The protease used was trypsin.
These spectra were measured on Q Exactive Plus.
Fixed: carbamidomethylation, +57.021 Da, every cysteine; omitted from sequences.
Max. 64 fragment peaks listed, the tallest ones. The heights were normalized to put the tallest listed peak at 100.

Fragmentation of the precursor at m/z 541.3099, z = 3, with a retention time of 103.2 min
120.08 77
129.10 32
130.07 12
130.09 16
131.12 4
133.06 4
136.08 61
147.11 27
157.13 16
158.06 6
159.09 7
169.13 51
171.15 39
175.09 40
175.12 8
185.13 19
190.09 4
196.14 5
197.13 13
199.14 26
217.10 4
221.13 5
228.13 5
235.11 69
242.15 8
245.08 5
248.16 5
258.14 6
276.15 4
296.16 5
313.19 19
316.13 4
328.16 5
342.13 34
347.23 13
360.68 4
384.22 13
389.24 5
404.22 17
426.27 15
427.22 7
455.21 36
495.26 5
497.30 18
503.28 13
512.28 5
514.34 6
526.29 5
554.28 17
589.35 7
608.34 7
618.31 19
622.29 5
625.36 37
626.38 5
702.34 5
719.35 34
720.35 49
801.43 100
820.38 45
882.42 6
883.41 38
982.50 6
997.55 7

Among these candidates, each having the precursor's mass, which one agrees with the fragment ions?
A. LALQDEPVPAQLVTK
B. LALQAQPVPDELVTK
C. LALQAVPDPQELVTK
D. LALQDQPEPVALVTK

Answer: B (LALQAQPVPDELVTK).

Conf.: 0.99
Explained peaks: 147.11 y1+, 248.16 y2+, 347.23 y3+, 589.35 y5+, 801.43 y7+, 997.55 y9+, 185.13 b2+, 426.27 b4+, 497.30 b5+, 625.36 b6+, 129.10 y1-H2O+, 130.09 y1-NH3+, 608.34 b6-NH3+, 157.13 a2+, 313.19 int(ALQ), 328.16 int(QAQ), 342.13 int(PDE), 384.22 int(ALQA), 455.21 int(PDEL), 554.28 int(PDELV)